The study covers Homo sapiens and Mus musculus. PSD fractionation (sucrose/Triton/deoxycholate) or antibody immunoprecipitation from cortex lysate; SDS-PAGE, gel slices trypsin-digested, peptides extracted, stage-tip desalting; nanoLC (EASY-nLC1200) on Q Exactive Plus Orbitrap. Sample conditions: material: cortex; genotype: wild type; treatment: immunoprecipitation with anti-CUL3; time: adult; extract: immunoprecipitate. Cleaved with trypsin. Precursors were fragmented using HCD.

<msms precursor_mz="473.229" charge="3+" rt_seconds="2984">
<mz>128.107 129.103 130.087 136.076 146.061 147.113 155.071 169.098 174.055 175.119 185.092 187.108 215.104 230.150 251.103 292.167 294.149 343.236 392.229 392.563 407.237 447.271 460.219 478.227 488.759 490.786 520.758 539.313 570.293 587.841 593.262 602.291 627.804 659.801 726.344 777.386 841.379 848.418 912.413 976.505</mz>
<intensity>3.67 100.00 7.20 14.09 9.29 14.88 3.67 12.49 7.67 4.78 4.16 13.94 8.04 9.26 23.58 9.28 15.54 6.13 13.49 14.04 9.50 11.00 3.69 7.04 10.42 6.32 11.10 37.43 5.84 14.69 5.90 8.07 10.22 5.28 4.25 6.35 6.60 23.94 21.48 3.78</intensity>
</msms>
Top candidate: VDYKADEW[+3.9949]LM[+15.9949]K (85%); none of these (15%)
Mods: oxidation to kynurenine on W8 and oxidation on M10 | Formula: C63H96N14O21S | Monoisotopic mass: 1416.6595 Da | Cleavages seen: 9 of 10 | Residues the ladder does not order: E7-W8
Annotated peaks: 129.10 = y1-H2O, 848.42 = y7-CH4SO, 912.41 = y7, 294.15 = y2, 147.11 = y1, 136.08 = imm. Y, 187.11 = a2, 520.76 = y8^2, 488.76 = y8-CH4SO^2, 627.80 = y10-CH4SO^2, 407.24 = y3, 230.15 = y2-CH4SO, 602.29 = y9^2, 215.10 = b2, 130.09 = y1-NH3, 478.23 = internal-DYKA, 841.38 = y6, 343.24 = y3-CH4SO, 570.29 = y9-CH4SO^2, 659.80 = y10^2, 726.34 = y5, 976.51 = y8-CH4SO